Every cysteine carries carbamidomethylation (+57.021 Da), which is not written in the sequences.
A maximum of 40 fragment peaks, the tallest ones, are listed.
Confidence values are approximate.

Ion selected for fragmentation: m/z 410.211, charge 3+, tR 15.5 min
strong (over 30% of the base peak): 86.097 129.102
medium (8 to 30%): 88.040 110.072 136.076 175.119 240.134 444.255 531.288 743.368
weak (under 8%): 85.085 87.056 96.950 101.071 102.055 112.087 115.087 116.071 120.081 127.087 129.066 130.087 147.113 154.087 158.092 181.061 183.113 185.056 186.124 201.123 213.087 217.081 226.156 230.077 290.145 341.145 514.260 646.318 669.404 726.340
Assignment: LDEKPDQIDR (confidence 99%)
Modifications: none; Chemical formula: C51H85N15O20; Bond coverage: 5 of 9; Measured neutral mass: 1227.611 Da; Order taken from the database: L1-K4, Q7-I8
Peak labels: immonium L/I 86.097, y6 743.368, y1 175.119, y4 531.288, immonium D 88.040, immonium E 102.055, int. PDQ 341.145, y5 646.318, a2 201.123, y1-NH3 158.092, immonium Q 101.071, y4-NH3 514.260, immonium R-NH3 112.087, y2 290.145, y6-NH3 726.340

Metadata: Proteolysis was carried out with trypsin. Fragmentation by HCD.